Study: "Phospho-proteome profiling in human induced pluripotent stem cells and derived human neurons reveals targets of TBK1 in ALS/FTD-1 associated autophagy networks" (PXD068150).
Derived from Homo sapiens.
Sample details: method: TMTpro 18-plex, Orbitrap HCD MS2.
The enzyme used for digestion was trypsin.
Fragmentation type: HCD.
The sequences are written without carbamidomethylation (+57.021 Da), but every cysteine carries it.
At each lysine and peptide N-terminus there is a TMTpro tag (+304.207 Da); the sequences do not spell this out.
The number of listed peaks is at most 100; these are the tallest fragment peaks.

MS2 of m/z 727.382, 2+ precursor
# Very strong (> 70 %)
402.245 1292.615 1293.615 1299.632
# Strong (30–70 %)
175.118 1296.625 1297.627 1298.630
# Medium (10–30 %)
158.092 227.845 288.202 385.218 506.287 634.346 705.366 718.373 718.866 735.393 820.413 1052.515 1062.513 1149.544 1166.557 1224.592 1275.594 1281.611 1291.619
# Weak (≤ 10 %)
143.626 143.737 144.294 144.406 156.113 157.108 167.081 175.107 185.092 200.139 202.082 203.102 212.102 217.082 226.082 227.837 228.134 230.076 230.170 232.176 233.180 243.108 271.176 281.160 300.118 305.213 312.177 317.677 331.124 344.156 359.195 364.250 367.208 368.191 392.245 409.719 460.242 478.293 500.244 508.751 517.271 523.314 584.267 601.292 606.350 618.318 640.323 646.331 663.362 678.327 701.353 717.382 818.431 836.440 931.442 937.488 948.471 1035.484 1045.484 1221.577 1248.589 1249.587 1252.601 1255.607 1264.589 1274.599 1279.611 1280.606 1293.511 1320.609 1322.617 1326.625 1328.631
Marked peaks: 402.245 [y3]; 175.118 [y1]; 1052.515 [b7]; 634.346 [b3]; 718.866 [precursor-NH3^2+]; 385.218 [y3-NH3]; 1062.513 [y9]; 735.393 [b4]; 158.092 [y1-NH3]; 506.287 [b2]; 288.202 [y2]; 718.373 [precursor-H2O^2+]; 1166.557 [b8]; 820.413 [y7]; 392.245 [b1]; 271.176 [y2-NH3]; 517.271 [y4]; 305.213 [cleaved tag]; 836.440 [b5]; 948.471 [y8]; 618.318 [y5]; 606.350 [a3]; 500.244 [y4-NH3]; 331.124 [internal TDN]; 937.488 [b6]; 1045.484 [y9-NH3]; 364.250 [a1]; 818.431 [b5-H2O]; 931.442 [y8-NH3]; 717.382 [b4-H2O]; 601.292 [y5-NH3]; 1035.484 [b7-NH3]; 344.156 [internal NQT]; 701.353 [y6-H2O]; 157.108 [y1-H2O]; 478.293 [a2]
Proposed sequence: SNQTTTDNLR (confidence 99%)
Mods: only the fixed ones
Chemical formula: C52[13C]7H101N17[15N]2O23
Monoisotopic mass: 1452.7493 Da
Share of listed intensity explained: 34%
Bonds covered: 9 of 9
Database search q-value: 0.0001
Source protein: CCR4-NOT transcription complex subunit 10 (CNOT10, Q9H9A5)
Precursor neutral mass: 1452.749 Da
Order not fixed by the main ion series: none